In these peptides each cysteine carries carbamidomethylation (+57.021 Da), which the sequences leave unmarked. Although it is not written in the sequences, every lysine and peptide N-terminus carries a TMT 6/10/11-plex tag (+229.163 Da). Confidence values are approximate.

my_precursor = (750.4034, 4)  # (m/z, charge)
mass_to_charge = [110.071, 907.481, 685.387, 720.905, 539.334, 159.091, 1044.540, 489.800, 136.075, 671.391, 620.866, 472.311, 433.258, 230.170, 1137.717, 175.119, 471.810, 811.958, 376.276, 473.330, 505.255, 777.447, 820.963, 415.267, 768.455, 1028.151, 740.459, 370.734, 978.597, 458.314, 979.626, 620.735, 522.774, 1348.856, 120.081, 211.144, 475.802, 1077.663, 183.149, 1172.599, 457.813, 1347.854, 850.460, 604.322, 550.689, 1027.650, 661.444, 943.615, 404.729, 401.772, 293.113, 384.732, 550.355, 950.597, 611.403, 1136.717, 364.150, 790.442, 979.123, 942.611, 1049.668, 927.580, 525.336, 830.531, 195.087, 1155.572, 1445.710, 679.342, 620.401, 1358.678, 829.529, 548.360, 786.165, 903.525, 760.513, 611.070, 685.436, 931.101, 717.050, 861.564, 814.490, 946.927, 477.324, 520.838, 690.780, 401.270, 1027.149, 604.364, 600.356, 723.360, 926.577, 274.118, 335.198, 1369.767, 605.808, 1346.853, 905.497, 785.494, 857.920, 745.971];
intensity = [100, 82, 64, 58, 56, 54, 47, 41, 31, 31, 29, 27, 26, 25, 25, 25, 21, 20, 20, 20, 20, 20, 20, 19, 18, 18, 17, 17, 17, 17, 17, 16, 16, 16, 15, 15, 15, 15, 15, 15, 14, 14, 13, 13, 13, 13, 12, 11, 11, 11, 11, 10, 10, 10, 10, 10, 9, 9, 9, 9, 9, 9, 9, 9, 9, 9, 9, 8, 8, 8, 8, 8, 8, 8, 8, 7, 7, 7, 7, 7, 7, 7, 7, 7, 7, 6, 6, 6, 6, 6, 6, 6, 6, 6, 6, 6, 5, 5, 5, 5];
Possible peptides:
1. RPEGVPLVYEALSWQHGVFVGAAMR (0.99)
Mods: only the fixed ones | Formula: C135[13C]4H213N36[15N]O35S | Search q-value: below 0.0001 | Protein match: Phosphoenolpyruvate carboxykinase, cytosolic [GTP] (Pck1, Q9Z2V4) | Residues: 437-461 | Taxon: Mus musculus | Residues whose order the peaks leave open: R1-G4, V18-F19, G21-M24
Interpreted peaks: 110.071 [imm(H)]; 907.481 [y9]; 685.387 [b10++]; 720.905 [b11++]; 539.334 [b8++]; 159.091 [imm(W)]; 1044.540 [y10]; 489.800 [b7++]; 136.075 [imm(Y)]; 620.866 [b9++]; 433.258 [b6++]; 230.170 [intact tag]; 175.119 [y1]; 811.958 [b13-H2O++]; 505.255 [y5]; 777.447 [b12++]; 820.963 [b13++]; 768.455 [b5]; 740.459 [a5]; 978.597 [b7]; 522.774 [y10++]; 120.081 [imm(F)]; 211.144 [int PL]; 1077.663 [b8]; 183.149 [int PL-CO]; 1172.599 [y11]; 850.460 [y8]; 604.322 [y6]; 293.113 [int YE]; 384.732 [b5++]; 950.597 [a7]; 364.150 [int YEA]; 1049.668 [a8]; 195.087 [int HG]; 1155.572 [y11-NH3]; 1445.710 [y13]; 1358.678 [y12]; 717.050 [b17+++]; 723.360 [y13++]; 274.118 [int SW]; 335.198 [b4++]; 1369.767 [b10]; 905.497 [b14-NH3++]
Probable second peptide in the scan: EAGLAHLCEFIEDCEHTVLATK/4 at m/z 751.13, with 376.276 [y1]; 477.324 [y2]; 548.360 [y3]; 600.356 [b4]; 661.444 [y4]; 671.391 [b5]; 760.513 [y5]; 861.564 [y6]

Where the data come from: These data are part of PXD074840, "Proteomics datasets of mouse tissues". The material is from Mus musculus. The sample: strain: C57BL/6N; sex: male and female mixed in TMT set. Digestion enzyme: trypsin. Run on Orbitrap Exploris 240, fragmented with HCD.